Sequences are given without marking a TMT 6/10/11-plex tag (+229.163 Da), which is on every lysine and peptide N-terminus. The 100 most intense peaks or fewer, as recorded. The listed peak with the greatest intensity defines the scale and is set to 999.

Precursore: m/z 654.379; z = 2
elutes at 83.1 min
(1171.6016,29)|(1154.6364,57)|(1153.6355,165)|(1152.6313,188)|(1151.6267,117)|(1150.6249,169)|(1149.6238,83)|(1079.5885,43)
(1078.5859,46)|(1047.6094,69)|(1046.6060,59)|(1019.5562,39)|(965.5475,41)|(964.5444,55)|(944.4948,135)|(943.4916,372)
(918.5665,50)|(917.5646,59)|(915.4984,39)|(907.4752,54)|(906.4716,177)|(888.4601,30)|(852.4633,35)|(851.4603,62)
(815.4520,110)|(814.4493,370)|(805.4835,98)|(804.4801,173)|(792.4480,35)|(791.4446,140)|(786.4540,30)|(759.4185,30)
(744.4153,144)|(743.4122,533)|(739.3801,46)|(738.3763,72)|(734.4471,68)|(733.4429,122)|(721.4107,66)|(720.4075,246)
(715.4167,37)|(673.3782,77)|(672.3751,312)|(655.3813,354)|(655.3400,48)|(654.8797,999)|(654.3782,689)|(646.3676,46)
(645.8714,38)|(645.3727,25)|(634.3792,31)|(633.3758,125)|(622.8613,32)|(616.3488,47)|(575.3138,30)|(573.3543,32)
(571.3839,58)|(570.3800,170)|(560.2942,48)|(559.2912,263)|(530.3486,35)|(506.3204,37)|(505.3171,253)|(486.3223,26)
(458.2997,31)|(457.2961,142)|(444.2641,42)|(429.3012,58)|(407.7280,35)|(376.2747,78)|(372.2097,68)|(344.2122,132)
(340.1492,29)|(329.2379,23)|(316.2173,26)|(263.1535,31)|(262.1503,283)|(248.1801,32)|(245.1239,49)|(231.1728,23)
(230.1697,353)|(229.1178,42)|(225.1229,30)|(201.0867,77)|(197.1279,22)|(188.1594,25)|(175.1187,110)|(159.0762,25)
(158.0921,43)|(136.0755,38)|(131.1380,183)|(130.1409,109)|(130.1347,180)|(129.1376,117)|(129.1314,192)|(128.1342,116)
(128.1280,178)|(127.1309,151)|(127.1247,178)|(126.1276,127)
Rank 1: NLIYALESR (confidence 99%)
Elemental formula: C56[13C]4H99N14[15N]O17 | Observed mass: 1306.743 Da | Stretches of unproven order: none
Identified fragments: tag reporter at 126.13, tag reporter at 127.12, tag reporter at 127.13, tag reporter at 128.13, tag reporter at 128.13, tag reporter at 129.13, tag reporter at 129.14, tag reporter at 130.13, tag reporter at 130.14, tag reporter at 131.14, imm Y at 136.08, y1-17 at 158.09, y1 at 175.12, cleaved tag at 230.17, cleaved tag isotope at 231.17, y2-17 at 245.12, y2 at 262.15, y2 isotope at 263.15, a1 at 316.22, b1 at 344.21, a2 at 429.30, b2 at 457.30, b2 isotope at 458.30, b3 at 570.38, b3 isotope at 571.38, y5 at 575.31, prec-18^2+ at 645.37, prec-17^2+ at 645.87, prec-17^2+ isotope at 646.37, prec^2+ at 654.38, prec^2+ isotope at 654.88, prec^2+ 2nd isotope at 655.38, b4 at 733.44, b4 isotope at 734.45, y6 at 738.38, y6 isotope at 739.38, b5 at 804.48, b5 isotope at 805.48, y7 at 851.46, y7 isotope at 852.46, b6 at 917.56, b6 isotope at 918.57, y8 at 964.54, y8 isotope at 965.55, b7 at 1046.61, b7 isotope at 1047.61

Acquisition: The specimen is from Drosophila melanogaster. Experimental condition: run type: fraction series; strain: w1118; material: thorax (skeletal muscle), male; mixed conditions: age 1 week and 8 weeks; fraction: 3. Peptides were generated by digestion with trypsin. Acquired on Orbitrap Fusion with HCD.